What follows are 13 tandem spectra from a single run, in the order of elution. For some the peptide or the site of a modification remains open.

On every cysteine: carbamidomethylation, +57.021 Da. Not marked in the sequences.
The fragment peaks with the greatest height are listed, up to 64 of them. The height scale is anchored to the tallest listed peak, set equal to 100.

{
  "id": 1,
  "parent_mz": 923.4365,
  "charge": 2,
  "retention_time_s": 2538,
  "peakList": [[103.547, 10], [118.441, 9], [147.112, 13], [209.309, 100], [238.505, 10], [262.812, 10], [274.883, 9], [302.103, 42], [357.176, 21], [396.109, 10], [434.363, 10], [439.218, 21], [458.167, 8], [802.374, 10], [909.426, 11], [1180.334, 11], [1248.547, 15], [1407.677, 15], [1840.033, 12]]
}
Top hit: IENLQSHDNNEIYEK - strong
Formula: C78H120N22O30; Precursor error: +2.4 ppm; Neutral mass: 1844.858 Da
Peak annotations: 147.112 [y1], 439.218 [y3], 909.426 [y7], 1248.547 [y10], 802.374 [y13++], 357.176 [b3]

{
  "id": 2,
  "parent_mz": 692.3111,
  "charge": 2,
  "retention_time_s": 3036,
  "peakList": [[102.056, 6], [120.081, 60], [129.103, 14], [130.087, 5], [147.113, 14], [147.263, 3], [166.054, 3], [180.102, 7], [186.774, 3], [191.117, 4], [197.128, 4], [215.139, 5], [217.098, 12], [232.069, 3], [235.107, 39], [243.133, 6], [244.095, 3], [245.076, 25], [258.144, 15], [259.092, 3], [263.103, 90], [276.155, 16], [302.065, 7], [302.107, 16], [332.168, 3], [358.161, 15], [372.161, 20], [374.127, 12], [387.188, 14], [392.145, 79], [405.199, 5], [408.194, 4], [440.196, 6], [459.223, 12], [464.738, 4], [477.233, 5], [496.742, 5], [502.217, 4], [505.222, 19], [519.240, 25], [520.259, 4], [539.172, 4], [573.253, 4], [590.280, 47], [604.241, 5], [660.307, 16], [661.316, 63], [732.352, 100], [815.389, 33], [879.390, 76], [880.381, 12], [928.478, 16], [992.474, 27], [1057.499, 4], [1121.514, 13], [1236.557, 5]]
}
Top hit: FDELM[+15.9949]AAANEEK - very strong
Formula: C58H90N14O23S; Precursor error: +3.8 ppm; Neutral mass: 1382.608 Da
Peak annotations: 147.113 [y1], 276.155 [y2], 405.199 [y3], 519.240 [y4], 590.280 [y5], 661.316 [y6], 732.352 [y7], 879.390 [y8], 440.196 [y8++], 992.474 [y9], 496.742 [y9++], 1121.514 [y10], 1236.557 [y11], 263.103 [b2], 392.145 [b3], 505.222 [b4], 129.103 [y1-H2O], 130.087 [y1-NH3], 258.144 [y2-H2O], 387.188 [y3-H2O], 502.217 [y4-NH3], 573.253 [y5-NH3], 358.161 [y7-NH3++], 815.389 [y8-CH4SO], 928.478 [y9-CH4SO], 464.738 [y9-CH4SO++], 235.107 [a2], 477.233 [a4], 660.307 [p-CH4SO++], 215.139 [internal-EL-CO], 243.133 [internal-EL], 244.095 [internal-NE], 245.076 [internal-DE], 259.092 [internal-EE], 102.056 [E immonium], 120.081 [F immonium]

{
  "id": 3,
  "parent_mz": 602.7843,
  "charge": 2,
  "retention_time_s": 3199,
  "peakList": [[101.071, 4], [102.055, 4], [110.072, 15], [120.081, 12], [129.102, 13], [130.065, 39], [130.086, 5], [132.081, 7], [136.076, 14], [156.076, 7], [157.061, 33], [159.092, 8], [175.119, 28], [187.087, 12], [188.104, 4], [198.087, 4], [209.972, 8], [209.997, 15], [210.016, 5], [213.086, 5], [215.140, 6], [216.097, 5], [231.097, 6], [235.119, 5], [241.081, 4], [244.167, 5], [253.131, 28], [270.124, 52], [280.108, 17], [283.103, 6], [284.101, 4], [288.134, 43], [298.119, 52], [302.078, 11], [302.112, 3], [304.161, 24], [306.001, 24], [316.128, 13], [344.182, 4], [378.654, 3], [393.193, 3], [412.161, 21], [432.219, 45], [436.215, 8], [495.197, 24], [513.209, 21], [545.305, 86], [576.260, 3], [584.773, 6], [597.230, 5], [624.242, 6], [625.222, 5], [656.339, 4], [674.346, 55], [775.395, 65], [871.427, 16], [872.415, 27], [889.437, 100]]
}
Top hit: EWNTELQER - very strong
Formula: C51H77N15O19; Precursor error: +1.7 ppm; Neutral mass: 1203.554 Da
Peak annotations: 175.119 [y1], 304.161 [y2], 432.219 [y3], 545.305 [y4], 674.346 [y5], 775.395 [y6], 889.437 [y7], 316.128 [b2], 656.339 [y5-H2O], 871.427 [y7-H2O], 872.415 [y7-NH3], 436.215 [y7-H2O++], 298.119 [b2-H2O], 412.161 [b3-H2O], 513.209 [b4-H2O], 102.055 [a1], 288.134 [a2], 188.104 [internal-NT-CO], 198.087 [internal-NT-H2O], 213.086 [internal-TE-H2O], 216.097 [internal-NT], 231.097 [internal-TE], 344.182 [internal-TEL], 101.071 [Q immonium], 159.092 [W immonium]

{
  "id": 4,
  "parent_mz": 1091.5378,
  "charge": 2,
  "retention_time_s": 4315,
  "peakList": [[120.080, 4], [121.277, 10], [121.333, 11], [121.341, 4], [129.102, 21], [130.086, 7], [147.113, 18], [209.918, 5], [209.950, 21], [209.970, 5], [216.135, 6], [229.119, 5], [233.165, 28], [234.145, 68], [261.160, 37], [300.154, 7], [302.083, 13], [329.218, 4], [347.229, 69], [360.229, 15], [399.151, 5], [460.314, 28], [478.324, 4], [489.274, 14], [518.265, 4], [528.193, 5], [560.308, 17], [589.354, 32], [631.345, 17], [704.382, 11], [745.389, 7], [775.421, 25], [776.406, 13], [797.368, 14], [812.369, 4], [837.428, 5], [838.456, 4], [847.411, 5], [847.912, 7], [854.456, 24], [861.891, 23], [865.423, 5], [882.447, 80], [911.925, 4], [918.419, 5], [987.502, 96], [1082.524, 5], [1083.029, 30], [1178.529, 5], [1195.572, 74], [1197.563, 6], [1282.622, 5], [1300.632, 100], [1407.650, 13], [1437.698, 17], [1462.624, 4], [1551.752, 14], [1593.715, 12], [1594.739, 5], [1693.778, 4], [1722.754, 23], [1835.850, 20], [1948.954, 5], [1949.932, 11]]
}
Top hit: FIVEAANHPTDPDADEILSK - very strong
Formula: C96H148N24O34; Precursor error: +0.9 ppm; Neutral mass: 2181.061 Da
Peak annotations: 147.113 [y1], 234.145 [y2], 347.229 [y3], 460.314 [y4], 589.354 [y5], 704.382 [y6], 775.421 [y7], 987.502 [y9], 1300.632 [y12], 1437.698 [y13], 1551.752 [y14], 1693.778 [y16], 847.411 [y16++], 911.925 [y17++], 261.160 [b2], 360.229 [b3], 489.274 [b4], 560.308 [b5], 631.345 [b6], 745.389 [b7], 882.447 [b8], 1195.572 [b11], 1407.650 [b13], 1593.715 [b15], 797.368 [b15++], 1722.754 [b16], 861.891 [b16++], 1835.850 [b17], 918.419 [b17++], 1948.954 [b18], 129.102 [y1-H2O], 130.086 [y1-NH3], 216.135 [y2-H2O], 329.218 [y3-H2O], 1282.622 [y12-H2O], 865.423 [b8-NH3], 1178.529 [b11-NH3], 233.165 [a2], 854.456 [a8], 1082.524 [p-H2O++], 1083.029 [p-NH3++], 229.119 [internal-VE], 300.154 [internal-VEA], 399.151 [internal-DPDA], 528.193 [internal-PDADE], 120.080 [F immonium], 847.912 [y16++ isotope]

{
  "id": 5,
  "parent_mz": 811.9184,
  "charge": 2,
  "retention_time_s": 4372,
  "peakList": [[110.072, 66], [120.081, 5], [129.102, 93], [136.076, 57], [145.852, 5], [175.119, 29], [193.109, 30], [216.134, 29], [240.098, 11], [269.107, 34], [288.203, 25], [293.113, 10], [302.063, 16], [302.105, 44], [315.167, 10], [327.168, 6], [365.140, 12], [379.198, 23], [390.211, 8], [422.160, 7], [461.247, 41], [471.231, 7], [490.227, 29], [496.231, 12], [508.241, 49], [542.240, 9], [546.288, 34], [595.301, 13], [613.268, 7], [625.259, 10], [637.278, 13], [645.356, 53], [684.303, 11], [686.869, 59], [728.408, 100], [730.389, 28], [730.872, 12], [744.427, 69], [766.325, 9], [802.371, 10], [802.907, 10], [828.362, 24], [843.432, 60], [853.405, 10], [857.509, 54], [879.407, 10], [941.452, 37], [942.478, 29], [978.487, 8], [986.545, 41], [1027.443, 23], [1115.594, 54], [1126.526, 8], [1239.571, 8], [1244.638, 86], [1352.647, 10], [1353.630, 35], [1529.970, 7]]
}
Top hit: YSKEEEIVVEELR - very strong
Formula: C71H115N17O26; Precursor error: +1.4 ppm; Neutral mass: 1621.822 Da
Peak annotations: 175.119 [y1], 288.203 [y2], 546.288 [y4], 645.356 [y5], 744.427 [y6], 857.509 [y7], 986.545 [y8], 1115.594 [y9], 1244.638 [y10], 686.869 [y11++], 730.389 [y12++], 379.198 [b3], 508.241 [b4], 637.278 [b5], 766.325 [b6], 879.407 [b7], 490.227 [b4-H2O], 802.907 [p-H2O++], 216.134 [internal-SK], 136.076 [Y immonium]

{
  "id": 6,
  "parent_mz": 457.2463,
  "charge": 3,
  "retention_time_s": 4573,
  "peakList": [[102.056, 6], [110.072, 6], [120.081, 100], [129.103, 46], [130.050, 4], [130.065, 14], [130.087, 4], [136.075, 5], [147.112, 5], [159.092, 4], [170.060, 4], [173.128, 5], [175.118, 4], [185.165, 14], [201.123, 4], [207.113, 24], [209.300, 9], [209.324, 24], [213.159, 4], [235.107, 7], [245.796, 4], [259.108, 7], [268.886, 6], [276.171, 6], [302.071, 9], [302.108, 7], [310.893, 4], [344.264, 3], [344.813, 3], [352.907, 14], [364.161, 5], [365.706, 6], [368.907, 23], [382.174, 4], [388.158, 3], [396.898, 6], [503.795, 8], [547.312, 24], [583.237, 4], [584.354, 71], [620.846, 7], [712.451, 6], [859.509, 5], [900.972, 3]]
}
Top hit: [+42.0106]-SFSFFKPSRPK - very strong
Formula: C66H96N16O16; Precursor error: -1.4 ppm; Neutral mass: 1368.717 Da
Peak annotations: 147.112 [y1], 584.354 [y5], 712.451 [y6], 859.509 [y7], 503.795 [y8++], 547.312 [y9++], 620.846 [y10++], 130.050 [b1], 129.103 [y1-H2O], 130.087 [y1-NH3], 259.108 [b2-H2O], 102.056 [a1], 207.113 [internal-FS-CO], 235.107 [internal-FS], 276.171 [internal-FK], 382.174 [internal-FSF], 120.081 [F immonium]

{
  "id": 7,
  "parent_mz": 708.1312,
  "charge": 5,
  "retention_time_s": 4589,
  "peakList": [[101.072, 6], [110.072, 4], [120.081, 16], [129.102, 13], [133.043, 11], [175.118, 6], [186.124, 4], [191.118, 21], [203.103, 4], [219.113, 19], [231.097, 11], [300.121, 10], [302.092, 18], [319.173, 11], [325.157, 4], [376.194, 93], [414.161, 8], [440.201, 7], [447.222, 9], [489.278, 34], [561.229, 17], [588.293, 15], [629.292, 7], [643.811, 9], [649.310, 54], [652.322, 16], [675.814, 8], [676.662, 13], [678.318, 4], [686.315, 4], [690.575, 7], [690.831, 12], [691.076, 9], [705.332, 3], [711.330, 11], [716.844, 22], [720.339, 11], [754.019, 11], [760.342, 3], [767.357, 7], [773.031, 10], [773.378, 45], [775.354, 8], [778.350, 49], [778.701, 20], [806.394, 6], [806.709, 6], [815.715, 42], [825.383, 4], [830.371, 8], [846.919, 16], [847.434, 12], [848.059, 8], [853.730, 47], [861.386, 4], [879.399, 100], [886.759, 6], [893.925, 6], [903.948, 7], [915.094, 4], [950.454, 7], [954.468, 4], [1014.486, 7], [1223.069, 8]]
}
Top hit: AFLDVHEQEGSHAGGIHLEMTGQNVTECIGGSR - very strong
Formula: C147H230N46O52S2; Precursor error: -0.4 ppm; Neutral mass: 3535.620 Da
Peak annotations: 175.118 [y1], 319.173 [y3], 376.194 [y4], 489.278 [y5], 649.310 [y6], 325.157 [y6++], 778.350 [y7], 879.399 [y8], 440.201 [y8++], 219.113 [b2], 447.222 [b4], 675.814 [b12++], 711.330 [b13++], 1014.486 [b19++], 676.662 [b19+++], 720.339 [b20+++], 754.019 [b21+++], 773.031 [b22+++], 1223.069 [b23++], 815.715 [b23+++], 853.730 [b24+++], 886.759 [b25+++], 760.342 [y7-H2O], 861.386 [y8-H2O], 191.118 [a2], 203.103 [internal-TE-CO], 231.097 [internal-TE], 101.072 [Q immonium], 110.072 [H immonium], 120.081 [F immonium], 133.043 [C(cam) immonium]

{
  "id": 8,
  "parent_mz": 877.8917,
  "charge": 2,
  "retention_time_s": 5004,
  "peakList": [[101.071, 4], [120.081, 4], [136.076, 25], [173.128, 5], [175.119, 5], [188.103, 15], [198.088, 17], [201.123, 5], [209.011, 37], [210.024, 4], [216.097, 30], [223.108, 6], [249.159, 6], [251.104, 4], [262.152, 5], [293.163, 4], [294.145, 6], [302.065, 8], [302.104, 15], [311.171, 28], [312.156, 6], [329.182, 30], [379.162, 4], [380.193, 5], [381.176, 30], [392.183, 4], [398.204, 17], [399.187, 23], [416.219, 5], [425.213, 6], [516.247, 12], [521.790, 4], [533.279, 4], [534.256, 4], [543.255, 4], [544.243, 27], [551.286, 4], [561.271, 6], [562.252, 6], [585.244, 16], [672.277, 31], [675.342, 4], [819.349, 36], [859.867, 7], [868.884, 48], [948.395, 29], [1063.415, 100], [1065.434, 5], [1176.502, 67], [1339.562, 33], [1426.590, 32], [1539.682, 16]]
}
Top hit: QSLSYIDEFSCYSR - very strong
Formula: C76H111N19O27S; Precursor error: +4.0 ppm; Neutral mass: 1753.769 Da
Peak annotations: 175.119 [y1], 262.152 [y2], 425.213 [y3], 585.244 [y4], 672.277 [y5], 819.349 [y6], 948.395 [y7], 1063.415 [y8], 1176.502 [y9], 1339.562 [y10], 1426.590 [y11], 1539.682 [y12], 216.097 [b2], 329.182 [b3], 416.219 [b4], 198.088 [b2-H2O], 311.171 [b3-H2O], 312.156 [b3-NH3], 398.204 [b4-H2O], 399.187 [b4-NH3], 561.271 [b5-H2O], 562.252 [b5-NH3], 675.342 [b6-NH3], 101.071 [a1], 188.103 [a2], 868.884 [p-H2O++], 173.128 [internal-SL-CO], 201.123 [internal-SL], 223.108 [internal-SY-CO], 251.104 [internal-SY], 392.183 [internal-YID], 120.081 [F immonium], 136.076 [Y immonium]

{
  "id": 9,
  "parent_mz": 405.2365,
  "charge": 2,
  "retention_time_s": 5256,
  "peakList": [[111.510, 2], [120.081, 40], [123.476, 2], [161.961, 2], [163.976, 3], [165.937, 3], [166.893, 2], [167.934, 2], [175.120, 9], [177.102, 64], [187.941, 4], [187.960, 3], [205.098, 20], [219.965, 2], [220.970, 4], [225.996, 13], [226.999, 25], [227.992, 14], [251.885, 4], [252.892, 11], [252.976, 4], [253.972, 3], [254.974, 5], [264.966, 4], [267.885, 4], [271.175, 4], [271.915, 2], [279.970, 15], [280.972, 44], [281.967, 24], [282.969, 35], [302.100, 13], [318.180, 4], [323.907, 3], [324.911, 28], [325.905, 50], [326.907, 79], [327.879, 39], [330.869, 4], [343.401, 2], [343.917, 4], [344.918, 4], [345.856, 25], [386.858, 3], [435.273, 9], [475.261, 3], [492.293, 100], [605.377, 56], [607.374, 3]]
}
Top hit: GFIGFLR - strong
Formula: C40H60N10O8; Precursor error: -1.4 ppm; Neutral mass: 808.458 Da
Peak annotations: 175.120 [y1], 435.273 [y3], 492.293 [y4], 605.377 [y5], 205.098 [b2], 318.180 [b3], 271.175 [y2-NH3], 475.261 [y4-NH3], 177.102 [a2], 120.081 [F immonium]

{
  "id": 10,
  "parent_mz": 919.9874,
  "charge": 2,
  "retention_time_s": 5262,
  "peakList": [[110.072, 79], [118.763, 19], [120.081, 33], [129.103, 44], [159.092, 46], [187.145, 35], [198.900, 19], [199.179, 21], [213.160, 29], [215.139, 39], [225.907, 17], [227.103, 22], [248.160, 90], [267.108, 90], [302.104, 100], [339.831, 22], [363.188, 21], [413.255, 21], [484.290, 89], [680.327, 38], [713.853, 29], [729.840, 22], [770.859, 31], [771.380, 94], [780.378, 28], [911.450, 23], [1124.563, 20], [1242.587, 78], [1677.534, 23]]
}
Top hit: LLWAIDAHASELGVDTK - strong
Formula: C83H131N21O26; Precursor error: +1.5 ppm; Neutral mass: 1837.960 Da
Peak annotations: 248.160 [y2], 363.188 [y3], 1242.587 [y12], 713.853 [y14++], 413.255 [b3], 484.290 [b4], 129.103 [y1-H2O], 199.179 [a2], 110.072 [H immonium], 159.092 [W immonium]

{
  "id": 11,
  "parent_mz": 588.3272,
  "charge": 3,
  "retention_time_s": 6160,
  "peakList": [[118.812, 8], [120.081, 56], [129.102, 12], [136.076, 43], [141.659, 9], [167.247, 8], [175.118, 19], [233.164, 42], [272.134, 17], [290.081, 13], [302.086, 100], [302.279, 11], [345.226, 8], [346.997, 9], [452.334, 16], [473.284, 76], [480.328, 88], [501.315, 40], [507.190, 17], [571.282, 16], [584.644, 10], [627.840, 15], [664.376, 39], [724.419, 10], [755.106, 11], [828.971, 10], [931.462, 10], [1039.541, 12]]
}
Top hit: RIPIPM[+15.9949]FDLYGVGLR - strong
Formula: C82H131N21O20S; Precursor error: -0.1 ppm; Neutral mass: 1761.960 Da
Peak annotations: 175.118 [y1], 345.226 [y3], 501.315 [y5], 664.376 [y6], 1039.541 [y9], 480.328 [b4], 724.419 [b6], 452.334 [a4], 507.190 [internal-PM[+15.9949]FD], 120.081 [F immonium], 136.076 [Y immonium]

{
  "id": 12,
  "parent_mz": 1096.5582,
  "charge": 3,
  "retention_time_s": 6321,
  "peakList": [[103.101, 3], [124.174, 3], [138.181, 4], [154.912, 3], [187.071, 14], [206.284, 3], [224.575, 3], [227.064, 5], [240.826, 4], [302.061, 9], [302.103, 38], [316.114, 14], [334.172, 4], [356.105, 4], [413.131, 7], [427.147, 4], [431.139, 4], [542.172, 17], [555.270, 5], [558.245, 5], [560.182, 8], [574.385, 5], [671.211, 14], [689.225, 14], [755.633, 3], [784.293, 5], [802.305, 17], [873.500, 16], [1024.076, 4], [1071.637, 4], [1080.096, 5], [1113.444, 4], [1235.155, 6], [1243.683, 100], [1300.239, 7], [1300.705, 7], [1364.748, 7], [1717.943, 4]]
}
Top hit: EDEGEELPTELNTINSAGGFLVVSPDKLSVK - strong
Formula: C143H231N35O53; Precursor error: +2.2 ppm; Neutral mass: 3286.653 Da
Peak annotations: 574.385 [y5], 873.500 [y8], 1071.637 [y10], 1717.943 [y17], 1080.096 [y21++], 1243.683 [y24++], 1364.748 [y26++], 431.139 [b4], 560.182 [b5], 689.225 [b6], 802.305 [b7], 1235.155 [y24-NH3++], 227.064 [b2-H2O], 356.105 [b3-H2O], 413.131 [b4-H2O], 542.172 [b5-H2O], 671.211 [b6-H2O], 784.293 [b7-H2O], 187.071 [internal-EG], 316.114 [internal-EGE]

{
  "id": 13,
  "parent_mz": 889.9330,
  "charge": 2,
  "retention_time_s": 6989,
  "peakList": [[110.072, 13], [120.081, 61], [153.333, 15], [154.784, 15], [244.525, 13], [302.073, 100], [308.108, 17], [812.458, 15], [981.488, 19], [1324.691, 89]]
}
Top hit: FCFPFVESLNVYTR - weak
Neutral mass: 1777.851 Da
Peak annotations: 981.488 [y8], 1324.691 [y11], 308.108 [b2], 120.081 [F immonium]

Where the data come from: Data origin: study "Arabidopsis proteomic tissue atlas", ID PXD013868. The sample under study is from Arabidopsis thaliana. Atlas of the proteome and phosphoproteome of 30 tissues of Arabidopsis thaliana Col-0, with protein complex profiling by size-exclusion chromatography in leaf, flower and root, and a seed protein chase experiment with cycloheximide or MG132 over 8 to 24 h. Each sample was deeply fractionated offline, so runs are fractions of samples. Sample details: strain: Columbia-0; genotype: wild type. Cleavage enzyme: trypsin. How were the spectra acquired? On Q Exactive HF, using HCD.